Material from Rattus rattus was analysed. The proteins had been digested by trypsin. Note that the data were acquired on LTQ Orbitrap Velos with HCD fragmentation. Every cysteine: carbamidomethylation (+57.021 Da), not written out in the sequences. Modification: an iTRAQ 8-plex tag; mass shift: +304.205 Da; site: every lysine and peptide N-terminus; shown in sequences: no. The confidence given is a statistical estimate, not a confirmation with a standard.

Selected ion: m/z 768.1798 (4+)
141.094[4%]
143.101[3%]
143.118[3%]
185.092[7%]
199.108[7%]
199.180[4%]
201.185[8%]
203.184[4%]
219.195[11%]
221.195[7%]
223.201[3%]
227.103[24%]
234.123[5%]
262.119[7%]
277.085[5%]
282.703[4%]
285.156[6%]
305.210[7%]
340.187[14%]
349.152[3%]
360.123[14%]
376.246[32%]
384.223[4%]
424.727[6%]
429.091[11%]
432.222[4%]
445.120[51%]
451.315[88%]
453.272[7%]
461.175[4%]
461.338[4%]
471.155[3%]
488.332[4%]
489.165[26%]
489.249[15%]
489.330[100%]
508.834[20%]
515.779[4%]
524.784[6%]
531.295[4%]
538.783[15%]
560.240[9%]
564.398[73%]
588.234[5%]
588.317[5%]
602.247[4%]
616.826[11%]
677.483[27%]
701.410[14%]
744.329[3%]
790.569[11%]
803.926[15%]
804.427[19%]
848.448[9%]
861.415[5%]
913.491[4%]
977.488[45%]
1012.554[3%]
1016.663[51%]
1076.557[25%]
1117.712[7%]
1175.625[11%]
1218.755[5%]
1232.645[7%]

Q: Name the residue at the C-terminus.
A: Lysine [K].

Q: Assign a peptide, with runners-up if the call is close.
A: ALPDM[Oxidation]EVVGLNFSSATTPELLLK
P(correct): 99%

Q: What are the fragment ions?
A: int(TP) (199.108), int(PE) (227.103), int(NF-CO) (234.123), int(NF) (262.119), int(M[Oxidation]E) (277.085), y2++ (282.703), int(GLN) (285.156), tag ion (305.210), int(PEL) (340.187), int(NFS) (349.152), int(PDM[Oxidation]) (360.123), b1+ (376.246), int(VGLN) (384.223), int(GLNF) (432.222), y1+ (451.315), int(PELL) (453.272), a2+ (461.338), int(PDM[Oxidation]E) (489.165), b2+ (489.330), y6++ (508.834), y2+ (564.398), int(PDM[Oxidation]EV) (588.234), y3+ (677.483), b4+ (701.410), y4+ (790.569), b5+ (848.448), b6-CH4SO+ (913.491), b6+ (977.488), b7-CH4SO+ (1012.554), y6+ (1016.663), b7+ (1076.557), y7+ (1117.712), b8+ (1175.625), y8+ (1218.755), b9+ (1232.645)